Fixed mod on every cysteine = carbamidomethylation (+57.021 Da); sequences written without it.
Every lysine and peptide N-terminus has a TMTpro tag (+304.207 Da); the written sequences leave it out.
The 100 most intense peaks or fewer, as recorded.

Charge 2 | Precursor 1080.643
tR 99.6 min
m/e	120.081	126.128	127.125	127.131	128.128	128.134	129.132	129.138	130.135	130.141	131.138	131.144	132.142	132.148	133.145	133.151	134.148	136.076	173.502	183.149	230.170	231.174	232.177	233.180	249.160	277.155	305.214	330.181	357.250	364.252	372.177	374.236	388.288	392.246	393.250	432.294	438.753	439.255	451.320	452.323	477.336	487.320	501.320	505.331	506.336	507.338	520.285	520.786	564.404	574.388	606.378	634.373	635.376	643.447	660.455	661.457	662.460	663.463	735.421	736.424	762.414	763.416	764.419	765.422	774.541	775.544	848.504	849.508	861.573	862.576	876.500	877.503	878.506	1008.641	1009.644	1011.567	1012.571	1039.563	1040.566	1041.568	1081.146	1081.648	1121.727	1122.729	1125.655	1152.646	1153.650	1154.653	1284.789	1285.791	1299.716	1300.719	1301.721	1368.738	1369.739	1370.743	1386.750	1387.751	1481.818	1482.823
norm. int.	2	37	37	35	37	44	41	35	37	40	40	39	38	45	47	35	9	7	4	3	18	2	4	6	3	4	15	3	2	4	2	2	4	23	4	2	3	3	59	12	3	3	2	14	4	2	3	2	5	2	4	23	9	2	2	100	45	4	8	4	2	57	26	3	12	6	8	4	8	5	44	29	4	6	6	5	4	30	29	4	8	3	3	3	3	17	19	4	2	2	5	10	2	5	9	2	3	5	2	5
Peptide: SLEEIYLFSLPIK
ID confidence: uncertain
Other candidates: SLEEIYLFSLPLK (uncertain)
Marked peaks, taking the likeliest candidate: 120.081 (imm. F); 126.128 (reporter ion); 127.125 (reporter ion); 127.131 (reporter ion); 128.128 (reporter ion); 128.134 (reporter ion); 129.132 (reporter ion); 129.138 (reporter ion); 130.135 (reporter ion); 130.141 (reporter ion); 131.138 (reporter ion); 131.144 (reporter ion); 132.142 (reporter ion); 132.148 (reporter ion); 133.145 (reporter ion); 133.151 (reporter ion); 134.148 (reporter ion); 136.076 (imm. Y); 249.160 (internal-IY-CO); 277.155 (internal-IY); 305.214 (intact tag); 364.252 (a_1); 372.177 (internal-LEE); 392.246 (b_1); 393.250 (b_1 M+1); 451.320 (y_1); 452.323 (y_1 M+1); 477.336 (a_2); 487.320 (b_2-H2O); 505.331 (b_2); 506.336 (b_2 M+1); 507.338 (b_2 M+2); 564.404 (y_2); 606.378 (a_3); 634.373 (b_3); 635.376 (b_3 M+1); 643.447 (y_3-H2O); 661.457 (y_3); 662.460 (y_3 M+1); 663.463 (y_3 M+2); 735.421 (a_4); 736.424 (a_4 M+1); 763.416 (b_4); 764.419 (b_4 M+1); 765.422 (b_4 M+2); 774.541 (y_4); 775.544 (y_4 M+1); 848.504 (a_5); 849.508 (a_5 M+1); 861.573 (y_5); 862.576 (y_5 M+1); 876.500 (b_5); 877.503 (b_5 M+1); 878.506 (b_5 M+2); 1008.641 (y_6); 1009.644 (y_6 M+1); 1011.567 (a_6); 1012.571 (a_6 M+1); 1039.563 (b_6); 1040.566 (b_6 M+1); 1041.568 (b_6 M+2); 1121.727 (y_7); 1122.729 (y_7 M+1); 1152.646 (b_7); 1153.650 (b_7 M+1); 1154.653 (b_7 M+2); 1284.789 (y_8); 1285.791 (y_8 M+1); 1299.716 (b_8); 1368.738 (b_9-H2O); 1386.750 (b_9); 1387.751 (b_9 M+1); 1481.818 (b_10-H2O)

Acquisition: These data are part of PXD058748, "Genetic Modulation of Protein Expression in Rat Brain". organism=Rattus norvegicus. Recorded for this sample: material: whole brain. The peptides come from proteins digested with trypsin. For these measurements the instrument was Orbitrap Fusion and fragmentation was done by HCD.